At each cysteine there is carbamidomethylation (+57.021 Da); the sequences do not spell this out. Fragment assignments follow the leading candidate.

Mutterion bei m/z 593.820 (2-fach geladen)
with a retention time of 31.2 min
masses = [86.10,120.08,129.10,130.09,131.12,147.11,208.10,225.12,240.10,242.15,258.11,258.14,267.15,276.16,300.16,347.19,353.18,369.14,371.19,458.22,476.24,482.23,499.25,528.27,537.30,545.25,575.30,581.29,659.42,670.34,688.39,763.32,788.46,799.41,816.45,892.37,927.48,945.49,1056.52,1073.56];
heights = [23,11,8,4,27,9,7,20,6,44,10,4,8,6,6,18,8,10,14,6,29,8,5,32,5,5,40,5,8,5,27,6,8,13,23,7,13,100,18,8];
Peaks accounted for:
ion	m/z
y8	945.49
b2	242.15
y5	575.30
y9-H2O 2+	528.27
y4	476.24
y6	688.39
Imm-L/I	86.10
y7	816.45
b2-NH3	225.12
y3	347.19
y9-NH3	1056.52
b3	371.19
y8-H2O	927.48
y7-NH3	799.41
internal-QE	258.11
y1	147.11
b4-NH3	482.23
y1-H2O	129.10
b3-H2O	353.18
y4-H2O	458.22
internal-VEA	300.16
y2	276.16
internal-QE-H2O	240.10
b4	499.25
y2-H2O	258.14
y1-NH3	130.09
First choice: LQEQIVEAEK
Certainty: confident
PTMs: none
Chemical formula: C51H87N13O19
Calculated mass: 1185.6241 Da
Share of listed intensity explained: 80%
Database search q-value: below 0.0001
Organism: Pisum sativum
Precursor neutral mass: 1185.625 Da

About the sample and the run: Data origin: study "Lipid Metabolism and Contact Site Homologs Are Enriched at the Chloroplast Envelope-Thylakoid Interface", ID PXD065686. Origin (species): Lathyrus oleraceus. Experimental condition: material: chloroplast membrane fraction; extract: sucrose gradient membrane fraction, in-gel tryptic digest. Protease: trypsin. The instrument used was Orbitrap Eclipse.